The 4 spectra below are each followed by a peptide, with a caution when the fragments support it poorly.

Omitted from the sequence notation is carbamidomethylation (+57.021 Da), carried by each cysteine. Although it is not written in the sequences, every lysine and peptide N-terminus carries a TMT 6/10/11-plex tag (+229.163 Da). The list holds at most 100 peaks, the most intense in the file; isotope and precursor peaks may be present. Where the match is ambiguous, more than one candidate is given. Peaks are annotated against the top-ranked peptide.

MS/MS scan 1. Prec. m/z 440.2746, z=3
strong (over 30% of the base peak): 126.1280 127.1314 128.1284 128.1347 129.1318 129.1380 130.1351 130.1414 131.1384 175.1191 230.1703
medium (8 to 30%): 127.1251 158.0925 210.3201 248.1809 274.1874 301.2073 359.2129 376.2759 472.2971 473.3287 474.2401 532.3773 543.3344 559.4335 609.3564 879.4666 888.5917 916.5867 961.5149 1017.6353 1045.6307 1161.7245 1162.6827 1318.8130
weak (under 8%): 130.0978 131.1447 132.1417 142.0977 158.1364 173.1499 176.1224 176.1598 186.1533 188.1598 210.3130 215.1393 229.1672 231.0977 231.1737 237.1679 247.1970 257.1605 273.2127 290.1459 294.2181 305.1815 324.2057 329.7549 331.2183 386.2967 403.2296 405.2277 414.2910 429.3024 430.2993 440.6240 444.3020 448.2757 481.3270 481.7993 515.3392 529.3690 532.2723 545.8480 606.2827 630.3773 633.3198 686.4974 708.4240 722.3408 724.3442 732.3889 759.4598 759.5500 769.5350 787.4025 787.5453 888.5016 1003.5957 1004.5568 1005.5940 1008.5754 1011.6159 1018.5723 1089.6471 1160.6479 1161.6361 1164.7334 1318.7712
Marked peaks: y1 +K at 376.2759, y2 +P at 473.3287, y2^2 at 237.1679, b1 +E at 359.2129, b2 +I at 472.2971, b3 +H at 609.3564, b3^2 at 305.1815, b4 +V at 708.4240, a1 at 331.2183, a2 at 444.3020, cleaved tag at 230.1703, reporter ion at 126.1280, reporter ion at 127.1251, reporter ion at 127.1314, reporter ion at 128.1284, reporter ion at 128.1347, reporter ion at 129.1318, reporter ion at 129.1380, reporter ion at 130.1351, reporter ion at 130.1414, reporter ion at 131.1384, reporter ion at 131.1447, reporter ion iso1 at 132.1417, cleaved tag iso1 at 231.1737
Best match: EIHVHPK with an M+1 precursor
Assignment confidence: tentative, 60%
Next best: KISELDR (doubtful, 15%); another sequence or form (doubtful, 25%)
Different peptides fit this precursor.

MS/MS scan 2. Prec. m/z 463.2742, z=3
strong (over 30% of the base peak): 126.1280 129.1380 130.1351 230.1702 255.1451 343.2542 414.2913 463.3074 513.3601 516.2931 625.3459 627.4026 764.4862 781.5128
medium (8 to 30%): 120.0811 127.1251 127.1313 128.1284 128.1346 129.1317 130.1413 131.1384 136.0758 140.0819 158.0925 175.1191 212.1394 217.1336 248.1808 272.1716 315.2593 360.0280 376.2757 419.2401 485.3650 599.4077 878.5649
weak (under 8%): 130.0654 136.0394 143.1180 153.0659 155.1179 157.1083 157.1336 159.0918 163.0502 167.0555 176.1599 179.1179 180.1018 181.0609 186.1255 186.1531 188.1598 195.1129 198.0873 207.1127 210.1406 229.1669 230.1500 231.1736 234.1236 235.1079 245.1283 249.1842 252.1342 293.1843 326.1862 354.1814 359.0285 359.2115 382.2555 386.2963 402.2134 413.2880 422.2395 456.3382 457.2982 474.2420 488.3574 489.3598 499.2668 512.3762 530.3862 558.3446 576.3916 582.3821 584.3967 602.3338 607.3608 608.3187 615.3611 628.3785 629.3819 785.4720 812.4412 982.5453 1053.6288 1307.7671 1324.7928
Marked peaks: y1 +R at 175.1191, y5 at 474.2420, b1 +I at 343.2542, b2 +L at 456.3382, b3 +Q at 584.3967, y1-H2O at 157.1083, y1-NH3 at 158.0925, a1 at 315.2593, cleaved tag at 230.1702, reporter ion at 126.1280, reporter ion at 127.1251, reporter ion at 127.1313, reporter ion at 128.1284, reporter ion at 128.1346, reporter ion at 129.1317, reporter ion at 129.1380, reporter ion at 130.1351, reporter ion at 130.1413, reporter ion at 131.1384, cleaved tag iso1 at 231.1736
Best match: ILQESLGGNAR with an M+1 precursor
Assignment confidence: doubtful, 15%
Next best: ERSRLGGLNR with an M+1 precursor (doubtful, 15%); another sequence or form (leaning, 70%)
Different peptides fit this precursor.

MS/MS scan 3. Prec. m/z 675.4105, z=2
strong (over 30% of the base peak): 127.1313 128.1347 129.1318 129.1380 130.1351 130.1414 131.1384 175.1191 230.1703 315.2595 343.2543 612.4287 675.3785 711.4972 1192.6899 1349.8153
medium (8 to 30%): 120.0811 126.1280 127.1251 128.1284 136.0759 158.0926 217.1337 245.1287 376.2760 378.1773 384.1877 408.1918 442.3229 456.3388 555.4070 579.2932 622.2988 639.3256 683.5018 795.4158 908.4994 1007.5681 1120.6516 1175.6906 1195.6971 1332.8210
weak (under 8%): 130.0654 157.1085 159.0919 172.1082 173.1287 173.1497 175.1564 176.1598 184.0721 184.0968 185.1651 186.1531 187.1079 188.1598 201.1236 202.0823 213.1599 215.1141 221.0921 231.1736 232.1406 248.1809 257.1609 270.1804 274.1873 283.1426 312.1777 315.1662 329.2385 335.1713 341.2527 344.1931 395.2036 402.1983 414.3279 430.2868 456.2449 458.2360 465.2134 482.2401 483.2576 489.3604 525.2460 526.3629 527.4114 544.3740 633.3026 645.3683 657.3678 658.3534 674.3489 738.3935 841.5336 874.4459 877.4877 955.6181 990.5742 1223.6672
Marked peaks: y1 +R at 175.1191, y2 +G at 232.1406, y3 +Y at 395.2036, y5 +PF at 639.3256, y6 +V at 738.3935, y7 +G at 795.4158, y9 +IV at 1007.5681, b1 +L at 343.2543, b2 +I at 456.3388, b3 +V at 555.4070, b4 +G at 612.4287, b5 +V at 711.4972, b7 +PF at 955.6181, y1-H2O at 157.1085, y1-NH3 at 158.0926, y2-NH3 at 215.1141, y3-NH3 at 378.1773, y4-NH3 at 525.2460, y5-NH3 at 622.2988, a1 at 315.2595, a3 at 527.4114, a5 at 683.5018, p at 1349.8153, internal IV-CO at 185.1651, internal IV at 213.1599, internal PF-CO at 217.1337, internal YG at 221.0921, internal PF at 245.1287, internal IVG at 270.1804, internal PFY at 408.1918, internal PFYG at 465.2134, immonium F at 120.0811, immonium Y at 136.0759, cleaved tag at 230.1703, reporter ion at 126.1280, reporter ion at 127.1251, reporter ion at 127.1313, reporter ion at 128.1284, reporter ion at 128.1347, reporter ion at 129.1318, reporter ion at 129.1380, reporter ion at 130.1351, reporter ion at 130.1414, reporter ion at 131.1384, cleaved tag iso1 at 231.1736
Best match: LIVGVPFYGR
Assignment confidence: leaning, 75%
Next best: another sequence or form (doubtful, 25%)

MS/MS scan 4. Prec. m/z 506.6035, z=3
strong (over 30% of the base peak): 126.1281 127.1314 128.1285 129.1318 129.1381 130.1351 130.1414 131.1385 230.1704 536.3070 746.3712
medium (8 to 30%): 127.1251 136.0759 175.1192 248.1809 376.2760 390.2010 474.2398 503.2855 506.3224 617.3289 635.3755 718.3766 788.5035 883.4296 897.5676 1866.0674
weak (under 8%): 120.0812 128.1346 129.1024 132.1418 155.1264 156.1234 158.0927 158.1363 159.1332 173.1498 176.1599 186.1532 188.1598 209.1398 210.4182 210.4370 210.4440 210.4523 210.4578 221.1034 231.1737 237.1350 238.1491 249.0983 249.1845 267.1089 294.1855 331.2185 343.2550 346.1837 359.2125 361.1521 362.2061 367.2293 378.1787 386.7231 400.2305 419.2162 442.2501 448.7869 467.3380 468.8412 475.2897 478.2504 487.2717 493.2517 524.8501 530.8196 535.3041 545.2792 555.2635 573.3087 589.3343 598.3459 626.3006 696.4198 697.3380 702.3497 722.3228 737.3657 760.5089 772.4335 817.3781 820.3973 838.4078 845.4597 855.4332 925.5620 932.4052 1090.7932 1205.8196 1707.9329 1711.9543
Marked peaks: no ion series assigned
Best match: unknown

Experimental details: Proteolysis: trypsin. Instrument | Q Exactive. Multiply charged fragments may be listed at their singly charged m/z, since the data were charge-deconvoluted.